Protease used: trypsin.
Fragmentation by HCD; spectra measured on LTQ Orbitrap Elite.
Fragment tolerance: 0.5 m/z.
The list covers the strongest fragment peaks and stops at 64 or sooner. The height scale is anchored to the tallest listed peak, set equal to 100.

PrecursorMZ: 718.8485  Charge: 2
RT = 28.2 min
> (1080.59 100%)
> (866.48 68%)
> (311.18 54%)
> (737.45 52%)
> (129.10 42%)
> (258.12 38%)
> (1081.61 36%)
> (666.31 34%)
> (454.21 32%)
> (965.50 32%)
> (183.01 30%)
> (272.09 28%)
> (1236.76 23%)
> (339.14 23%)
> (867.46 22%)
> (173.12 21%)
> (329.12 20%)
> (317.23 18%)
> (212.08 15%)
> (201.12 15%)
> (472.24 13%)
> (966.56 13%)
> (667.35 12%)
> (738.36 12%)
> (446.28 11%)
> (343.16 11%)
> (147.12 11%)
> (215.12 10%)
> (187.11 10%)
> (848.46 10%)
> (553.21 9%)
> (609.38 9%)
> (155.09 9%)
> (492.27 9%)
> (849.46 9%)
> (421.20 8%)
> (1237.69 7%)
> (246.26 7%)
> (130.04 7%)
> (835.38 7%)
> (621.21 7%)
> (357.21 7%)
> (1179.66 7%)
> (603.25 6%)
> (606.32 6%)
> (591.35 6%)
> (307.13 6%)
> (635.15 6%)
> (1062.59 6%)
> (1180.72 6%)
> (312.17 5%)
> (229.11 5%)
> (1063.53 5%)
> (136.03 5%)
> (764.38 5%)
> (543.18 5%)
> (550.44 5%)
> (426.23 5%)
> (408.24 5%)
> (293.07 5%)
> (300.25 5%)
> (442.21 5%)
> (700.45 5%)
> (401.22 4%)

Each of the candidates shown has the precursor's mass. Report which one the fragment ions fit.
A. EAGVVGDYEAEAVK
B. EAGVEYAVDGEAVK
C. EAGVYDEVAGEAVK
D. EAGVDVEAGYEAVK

D. How many b and y ions match? 10 for A, 10 for B, 13 for C and 17 for D.

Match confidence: firm
Marked peaks: y1-H2O = 129.10; imm Y = 136.03; y1 = 147.12; a2 = 173.12; b2-H2O = 183.01; b2 = 201.12; y2-NH3 = 229.11; y2 = 246.26; b3 = 258.12; y3-NH3 = 300.25; y3 = 317.23; a4 = 329.12; b4-H2O = 339.14; b4 = 357.21; y4 = 446.28; b5-H2O = 454.21; b5 = 472.24; b6-H2O = 553.21; y5-H2O = 591.35; y5 = 609.38; y6 = 666.31; y6+i = 667.35; b7 = 700.45; y7 = 737.45; y7+i = 738.36; y8-H2O = 848.46; y8 = 866.48; y8+i = 867.46; y9 = 965.50; y9+i = 966.56; y10-H2O = 1062.59; y10 = 1080.59; y10+i = 1081.61; y11 = 1179.66; y11+i = 1180.72; y12 = 1236.76; y12+i = 1237.69